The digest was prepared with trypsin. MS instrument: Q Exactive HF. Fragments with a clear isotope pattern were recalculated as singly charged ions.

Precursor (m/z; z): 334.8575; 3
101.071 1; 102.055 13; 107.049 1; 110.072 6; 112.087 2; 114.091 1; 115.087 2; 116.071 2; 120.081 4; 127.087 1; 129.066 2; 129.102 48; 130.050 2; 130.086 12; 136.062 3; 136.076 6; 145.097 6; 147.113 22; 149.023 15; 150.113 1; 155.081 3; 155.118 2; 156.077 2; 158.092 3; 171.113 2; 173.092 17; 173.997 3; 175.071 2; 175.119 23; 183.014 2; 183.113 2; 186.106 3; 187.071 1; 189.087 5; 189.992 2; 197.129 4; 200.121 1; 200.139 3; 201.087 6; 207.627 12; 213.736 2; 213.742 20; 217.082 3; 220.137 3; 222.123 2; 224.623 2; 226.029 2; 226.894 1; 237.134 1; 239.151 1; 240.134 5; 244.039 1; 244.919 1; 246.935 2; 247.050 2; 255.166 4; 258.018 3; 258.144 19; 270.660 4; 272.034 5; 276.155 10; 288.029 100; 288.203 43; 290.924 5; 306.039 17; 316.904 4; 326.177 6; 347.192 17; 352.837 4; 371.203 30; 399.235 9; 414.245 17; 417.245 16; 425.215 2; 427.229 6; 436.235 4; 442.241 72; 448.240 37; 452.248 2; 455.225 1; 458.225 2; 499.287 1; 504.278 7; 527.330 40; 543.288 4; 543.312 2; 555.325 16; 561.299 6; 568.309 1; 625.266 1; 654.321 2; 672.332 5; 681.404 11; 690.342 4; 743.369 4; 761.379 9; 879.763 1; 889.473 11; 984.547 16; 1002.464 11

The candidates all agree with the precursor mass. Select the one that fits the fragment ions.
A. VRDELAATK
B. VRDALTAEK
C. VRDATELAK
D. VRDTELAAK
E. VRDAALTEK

Answer: B

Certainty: 0.99
Ions assigned: 147.113 y1, 276.155 y2, 347.192 y3, 448.240 y4, 224.623 y4(2+), 452.248 y8(2+), 371.203 b3, 186.106 b3(2+), 442.241 b4, 555.325 b5, 129.102 y1-18, 130.086 y1-17, 258.144 y2-18, 543.312 y5-18, 239.151 b2-17, 120.081 b2-17(2+), 425.215 b4-17, 414.245 a4, 527.330 a5, 102.055 Imm-E, 112.087 Imm-R-17